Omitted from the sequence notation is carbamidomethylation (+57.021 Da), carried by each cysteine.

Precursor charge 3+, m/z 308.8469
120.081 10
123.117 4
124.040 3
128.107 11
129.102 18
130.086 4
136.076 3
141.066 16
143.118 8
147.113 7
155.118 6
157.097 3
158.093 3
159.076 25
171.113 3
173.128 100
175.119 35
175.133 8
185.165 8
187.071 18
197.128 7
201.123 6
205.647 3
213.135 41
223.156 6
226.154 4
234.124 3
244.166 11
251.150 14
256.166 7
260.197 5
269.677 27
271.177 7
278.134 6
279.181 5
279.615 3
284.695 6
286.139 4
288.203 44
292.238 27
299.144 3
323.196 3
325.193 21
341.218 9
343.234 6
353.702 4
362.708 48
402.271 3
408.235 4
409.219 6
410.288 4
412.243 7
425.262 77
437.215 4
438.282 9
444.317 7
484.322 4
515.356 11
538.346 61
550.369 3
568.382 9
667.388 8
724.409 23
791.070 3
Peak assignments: {"175.119": "y1", "288.203": "y2", "425.262": "y3", "213.135": "y3++", "538.346": "y4", "269.677": "y4++", "667.388": "y5", "724.409": "y6", "362.708": "y6++", "412.243": "y7++", "201.123": "b2", "158.093": "y1-NH3", "271.177": "y2-NH3", "408.235": "y3-NH3", "325.193": "y5-H2O++", "353.702": "y6-H2O++", "173.128": "a2", "129.102": "int(VG-CO)", "157.097": "int(VG)", "159.076": "int(GE-CO)", "187.071": "int(GE)", "223.156": "int(LH-CO)", "251.150": "int(LH)", "286.139": "int(VGE)", "437.215": "int(GELH)"}
Rank 1: TVGELHLR 0.99
Monoisotopic mass: 923.5189 Da; Mass error: +0.0 ppm; Share of listed intensity explained: 70%; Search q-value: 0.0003; Residues whose order the peaks leave open: none

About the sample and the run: Proteolysis: trypsin. The instrument was Q Exactive HF.